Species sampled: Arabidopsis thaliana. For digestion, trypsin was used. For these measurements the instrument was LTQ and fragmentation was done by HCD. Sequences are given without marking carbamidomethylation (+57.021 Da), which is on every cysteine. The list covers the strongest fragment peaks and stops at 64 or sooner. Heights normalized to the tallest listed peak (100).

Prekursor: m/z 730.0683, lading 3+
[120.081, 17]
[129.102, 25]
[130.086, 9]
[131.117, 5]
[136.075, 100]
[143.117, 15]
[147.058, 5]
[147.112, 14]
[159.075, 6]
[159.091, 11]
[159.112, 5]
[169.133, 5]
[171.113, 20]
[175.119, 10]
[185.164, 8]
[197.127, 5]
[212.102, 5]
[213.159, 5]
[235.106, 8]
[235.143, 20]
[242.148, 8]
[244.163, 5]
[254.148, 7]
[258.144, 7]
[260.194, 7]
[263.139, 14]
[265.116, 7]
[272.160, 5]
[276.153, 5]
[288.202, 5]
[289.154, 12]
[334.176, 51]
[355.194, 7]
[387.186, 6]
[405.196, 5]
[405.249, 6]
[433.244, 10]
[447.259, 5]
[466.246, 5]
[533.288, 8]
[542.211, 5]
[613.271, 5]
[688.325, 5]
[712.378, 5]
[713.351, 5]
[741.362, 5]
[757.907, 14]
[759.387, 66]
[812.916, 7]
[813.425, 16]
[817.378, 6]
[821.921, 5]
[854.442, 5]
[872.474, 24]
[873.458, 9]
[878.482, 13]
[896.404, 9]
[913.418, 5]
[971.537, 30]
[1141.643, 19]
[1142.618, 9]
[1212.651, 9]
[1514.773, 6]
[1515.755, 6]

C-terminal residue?
K (lysine).

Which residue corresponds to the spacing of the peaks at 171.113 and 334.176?
A difference of 163.063 is observed; it matches tyrosine (Y), residue mass 163.063.

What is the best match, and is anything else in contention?
VAYVLQGSGTAGIVLPEKEEK, 99%

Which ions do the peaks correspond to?
147.112: y1
276.153: y2
405.196: y3
533.288: y4
759.387: y6
872.474: y7
971.537: y8
1141.643: y10
757.907: y15(2+)
821.921: y16(2+)
878.482: y17(2+)
171.113: b2
334.176: b3
433.244: b4
129.102: y1-18
130.086: y1-17
258.144: y2-18
387.186: y3-18
812.916: y16-18(2+)
813.425: y16-17(2+)
143.117: a2
405.249: a4
159.075: int(GT)
185.164: int(VL-28)
213.159: int(VL)
235.106: int(AY)
235.143: int(YV-28)
242.148: int(LQ)
263.139: int(YV)
355.194: int(PEK)
447.259: int(AYVL)
136.075: immonium Y

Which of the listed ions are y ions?
y1, y2, y3, y4, y6, y7, y8, y10, y15, y16 and y17.

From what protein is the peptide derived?
(thale cress) hypothetical protein (AT9943_LOCUS613, A0A7G2DV64), residues 60 to 80 (not unique: other genes encoding it, 3).

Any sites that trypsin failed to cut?
Missed sites: 1, after K18.